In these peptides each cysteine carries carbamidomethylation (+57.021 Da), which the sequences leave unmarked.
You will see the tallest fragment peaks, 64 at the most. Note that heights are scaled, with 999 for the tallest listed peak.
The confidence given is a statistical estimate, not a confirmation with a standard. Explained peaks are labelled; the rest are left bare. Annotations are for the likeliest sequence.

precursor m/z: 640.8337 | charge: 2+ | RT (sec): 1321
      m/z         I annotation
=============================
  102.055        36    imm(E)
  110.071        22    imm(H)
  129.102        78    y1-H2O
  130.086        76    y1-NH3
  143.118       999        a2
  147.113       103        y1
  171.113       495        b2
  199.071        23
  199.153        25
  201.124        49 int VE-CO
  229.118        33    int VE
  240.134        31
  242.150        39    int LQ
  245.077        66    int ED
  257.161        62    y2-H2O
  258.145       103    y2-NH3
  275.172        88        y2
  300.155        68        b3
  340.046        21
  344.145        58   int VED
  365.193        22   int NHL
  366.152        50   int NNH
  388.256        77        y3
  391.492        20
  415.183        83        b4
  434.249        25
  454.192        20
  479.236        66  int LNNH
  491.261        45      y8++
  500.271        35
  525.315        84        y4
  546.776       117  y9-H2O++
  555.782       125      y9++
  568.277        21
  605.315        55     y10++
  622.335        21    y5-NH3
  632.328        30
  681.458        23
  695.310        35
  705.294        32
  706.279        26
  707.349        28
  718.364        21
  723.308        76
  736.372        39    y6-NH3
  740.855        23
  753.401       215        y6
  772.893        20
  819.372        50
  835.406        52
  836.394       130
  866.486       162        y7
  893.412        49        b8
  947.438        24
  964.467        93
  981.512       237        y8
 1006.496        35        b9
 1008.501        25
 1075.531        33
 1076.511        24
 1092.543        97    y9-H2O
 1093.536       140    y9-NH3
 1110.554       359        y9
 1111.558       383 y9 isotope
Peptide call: AVEDLNNHLQK (confidence 0.99)
Calculated monoisotopic mass: 1279.6521 Da
Precursor error: +0.6 ppm
Share of listed intensity explained: 83%
Bond coverage: 9 of 10
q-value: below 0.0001
Neutral mass: 1279.653 Da
Residues whose order the peaks leave open: none

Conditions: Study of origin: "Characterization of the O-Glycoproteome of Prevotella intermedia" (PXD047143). Species: Prevotella intermedia ATCC 25611 = DSM 20706. Conditions of this sample: strain: ATCC 25611. Digested with trypsin. For these measurements the instrument was Orbitrap Fusion Lumos.